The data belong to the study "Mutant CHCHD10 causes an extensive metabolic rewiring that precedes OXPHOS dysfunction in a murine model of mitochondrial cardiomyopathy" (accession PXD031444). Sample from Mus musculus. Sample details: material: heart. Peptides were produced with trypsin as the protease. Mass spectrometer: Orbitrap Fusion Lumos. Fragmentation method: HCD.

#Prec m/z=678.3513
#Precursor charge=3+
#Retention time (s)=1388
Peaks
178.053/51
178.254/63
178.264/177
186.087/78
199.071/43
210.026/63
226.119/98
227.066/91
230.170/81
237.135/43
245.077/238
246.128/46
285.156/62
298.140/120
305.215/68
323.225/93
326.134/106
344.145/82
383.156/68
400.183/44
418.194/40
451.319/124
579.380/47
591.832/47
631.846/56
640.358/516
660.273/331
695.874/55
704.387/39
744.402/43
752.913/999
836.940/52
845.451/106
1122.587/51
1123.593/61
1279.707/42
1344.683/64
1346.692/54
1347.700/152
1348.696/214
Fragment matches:
186.087: internal-GQ
226.119: internal-QP
227.066: b2-H2O
245.077: b2
285.156: internal-VGQ
305.215: tag ion
326.134: b3-H2O
344.145: b3
383.156: b4-H2O
400.183: internal-DVGQ
451.319: y1
579.380: y2
591.832: y7++
631.846: y8-NH3++
640.358: y8++
695.874: y9-NH3++
704.387: y9++
744.402: y10-NH3++
752.913: y10++
836.940: y12-NH3++
845.451: y12++
1279.707: y8
Peptide candidates:
  EDVGQPQPGRENFQK(tmtpro) | 0.99
Elemental formula: C81[13C]7H138N24[15N]2O29
Theoretical neutral mass: 2032.0299 Da
Mass error: +1.1 ppm
Explained intensity: 64%
Cleavages seen: 8 of 14
From protein: Transgelin-2 (Tagln2, Q9WVA4)
Protein's organism: Mus musculus
Neutral mass: 2032.032 Da